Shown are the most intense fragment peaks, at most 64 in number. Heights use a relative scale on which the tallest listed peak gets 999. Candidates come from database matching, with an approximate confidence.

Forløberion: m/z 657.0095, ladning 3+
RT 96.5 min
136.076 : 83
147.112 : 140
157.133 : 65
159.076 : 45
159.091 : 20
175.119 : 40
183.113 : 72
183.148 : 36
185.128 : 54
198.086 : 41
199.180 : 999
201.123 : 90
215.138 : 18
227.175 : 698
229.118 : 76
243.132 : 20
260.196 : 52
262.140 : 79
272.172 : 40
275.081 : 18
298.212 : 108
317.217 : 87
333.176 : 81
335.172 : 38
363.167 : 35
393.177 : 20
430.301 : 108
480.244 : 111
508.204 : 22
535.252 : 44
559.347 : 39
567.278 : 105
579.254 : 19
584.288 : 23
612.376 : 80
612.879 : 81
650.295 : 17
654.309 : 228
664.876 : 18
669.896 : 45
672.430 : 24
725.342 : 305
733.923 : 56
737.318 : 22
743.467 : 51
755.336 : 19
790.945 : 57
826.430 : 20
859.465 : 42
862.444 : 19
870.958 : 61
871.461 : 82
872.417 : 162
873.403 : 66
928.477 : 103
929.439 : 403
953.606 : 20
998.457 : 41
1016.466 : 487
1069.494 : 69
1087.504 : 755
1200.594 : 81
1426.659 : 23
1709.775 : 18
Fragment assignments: 147.112: y1+ | 201.123: a2+ | 229.118: b2+ | 260.196: y2+ | 317.217: y3+ | 430.301: y4+ | 559.347: y5+ | 612.376: y11++ | 612.879: y11++ isotope | 669.896: y12++ | 672.430: y6+ | 733.923: y13++ | 743.467: y7+ | 790.945: y14++ | 862.444: y15-NH3++ | 870.958: y15++ | 871.461: y15++ isotope | 928.477: y16++ | 953.606: y9+
Suggested sequence: LDC[+57.0215]NQDNRPLAIELGIK
Confidence in the match: 99%
Modified residues: carbamidomethylation on C3
Monoisotopic mass: 1968.0099 Da
Mass error: -1.6 ppm
Share of listed intensity explained: 18%
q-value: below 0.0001
Source protein: Thioredoxin domain-containing protein (LOC100306555, C6SZV5)
Location: 128-144
Organism: Glycine max
Precursor neutral mass: 1968.007 Da

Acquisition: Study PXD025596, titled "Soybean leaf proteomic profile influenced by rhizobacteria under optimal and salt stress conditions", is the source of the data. The sample was obtained from Glycine max. Recorded for this sample: material: leaf; setting: growth chamber, vermiculite; time: 28 days after planting. The digestion used trypsin. Spectrometer: Q Exactive HF.